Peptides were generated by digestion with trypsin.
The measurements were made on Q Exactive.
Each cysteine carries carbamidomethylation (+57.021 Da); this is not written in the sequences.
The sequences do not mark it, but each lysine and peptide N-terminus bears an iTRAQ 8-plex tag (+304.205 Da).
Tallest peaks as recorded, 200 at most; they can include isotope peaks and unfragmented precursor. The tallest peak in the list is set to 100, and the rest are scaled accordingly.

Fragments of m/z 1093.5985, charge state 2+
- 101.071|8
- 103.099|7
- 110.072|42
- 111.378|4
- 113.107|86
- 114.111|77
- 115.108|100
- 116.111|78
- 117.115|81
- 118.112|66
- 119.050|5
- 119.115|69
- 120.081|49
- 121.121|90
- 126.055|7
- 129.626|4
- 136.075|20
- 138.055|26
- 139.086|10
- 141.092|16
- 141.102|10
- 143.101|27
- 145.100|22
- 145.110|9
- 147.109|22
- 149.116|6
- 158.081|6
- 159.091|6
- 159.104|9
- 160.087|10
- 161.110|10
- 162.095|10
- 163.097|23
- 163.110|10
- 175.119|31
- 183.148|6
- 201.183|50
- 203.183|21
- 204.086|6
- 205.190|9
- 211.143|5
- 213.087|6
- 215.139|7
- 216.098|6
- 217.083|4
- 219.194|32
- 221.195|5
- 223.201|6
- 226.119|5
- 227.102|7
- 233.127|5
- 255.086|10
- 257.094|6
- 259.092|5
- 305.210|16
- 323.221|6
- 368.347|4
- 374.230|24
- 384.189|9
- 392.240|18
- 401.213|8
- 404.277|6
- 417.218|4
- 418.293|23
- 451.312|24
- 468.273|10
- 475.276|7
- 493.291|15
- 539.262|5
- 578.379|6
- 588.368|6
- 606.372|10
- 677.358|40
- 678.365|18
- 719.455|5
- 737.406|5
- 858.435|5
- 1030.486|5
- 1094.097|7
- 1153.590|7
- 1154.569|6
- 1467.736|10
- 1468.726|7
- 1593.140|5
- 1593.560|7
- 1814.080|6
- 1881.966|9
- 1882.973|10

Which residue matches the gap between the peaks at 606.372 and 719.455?
A residue mass of 113.084, that of leucine or isoleucine (L/I), matches the observed gap of 113.083.

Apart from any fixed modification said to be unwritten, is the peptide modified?
The answer is no.

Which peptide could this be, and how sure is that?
{"STLINSLFLTDLYPER": 0.99}

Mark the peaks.
113.107 reporter ion
114.111 reporter ion
115.108 reporter ion
116.111 reporter ion
117.115 reporter ion
118.112 reporter ion
119.115 reporter ion
121.121 reporter ion
136.075 Imm-Y
175.119 y1
305.210 intact tag
384.189 y3-NH3
392.240 b1
401.213 y3
475.276 b2-H2O
493.291 b2
578.379 a3
588.368 b3-H2O
606.372 b3
677.358 y5
678.365 y5 iso1
719.455 b4
1153.590 y9
1467.736 y12

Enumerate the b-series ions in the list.
b1, b2, b3 and b4.

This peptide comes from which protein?
Septin-2 (SEPTIN2, Q15019), residues 51 to 66.

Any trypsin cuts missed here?
There are none.